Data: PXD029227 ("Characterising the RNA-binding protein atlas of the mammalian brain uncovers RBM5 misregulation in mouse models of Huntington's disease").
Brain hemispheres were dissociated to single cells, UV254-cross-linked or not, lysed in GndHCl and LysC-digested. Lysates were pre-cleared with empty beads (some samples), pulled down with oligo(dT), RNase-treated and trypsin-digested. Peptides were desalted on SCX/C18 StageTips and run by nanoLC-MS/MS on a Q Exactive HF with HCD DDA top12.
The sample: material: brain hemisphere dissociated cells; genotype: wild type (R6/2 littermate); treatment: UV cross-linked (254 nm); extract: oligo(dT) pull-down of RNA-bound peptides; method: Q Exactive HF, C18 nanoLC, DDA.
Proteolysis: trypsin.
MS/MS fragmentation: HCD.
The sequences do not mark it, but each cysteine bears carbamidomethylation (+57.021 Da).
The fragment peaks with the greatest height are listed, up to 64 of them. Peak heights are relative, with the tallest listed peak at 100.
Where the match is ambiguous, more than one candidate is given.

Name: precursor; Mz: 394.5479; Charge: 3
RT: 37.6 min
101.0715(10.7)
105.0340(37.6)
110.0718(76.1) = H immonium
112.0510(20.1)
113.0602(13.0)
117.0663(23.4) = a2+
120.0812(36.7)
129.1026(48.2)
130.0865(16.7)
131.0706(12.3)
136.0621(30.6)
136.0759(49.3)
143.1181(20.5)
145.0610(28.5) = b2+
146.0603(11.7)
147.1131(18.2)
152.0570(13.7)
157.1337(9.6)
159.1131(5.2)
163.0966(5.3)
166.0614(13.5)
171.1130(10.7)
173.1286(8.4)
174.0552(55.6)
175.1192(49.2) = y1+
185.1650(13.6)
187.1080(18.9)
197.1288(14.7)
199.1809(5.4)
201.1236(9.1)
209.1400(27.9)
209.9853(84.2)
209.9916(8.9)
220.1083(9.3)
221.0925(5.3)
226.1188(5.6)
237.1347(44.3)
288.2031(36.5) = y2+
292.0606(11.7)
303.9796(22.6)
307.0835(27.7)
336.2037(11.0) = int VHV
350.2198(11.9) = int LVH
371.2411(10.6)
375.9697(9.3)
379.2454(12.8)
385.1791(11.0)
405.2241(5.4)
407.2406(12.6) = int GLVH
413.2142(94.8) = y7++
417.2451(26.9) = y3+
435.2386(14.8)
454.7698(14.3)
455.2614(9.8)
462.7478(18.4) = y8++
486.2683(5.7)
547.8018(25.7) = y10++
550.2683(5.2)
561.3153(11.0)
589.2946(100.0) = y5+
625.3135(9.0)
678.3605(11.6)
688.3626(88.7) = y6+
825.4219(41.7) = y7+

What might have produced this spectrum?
{"SGLVHVGDELR": "99%"}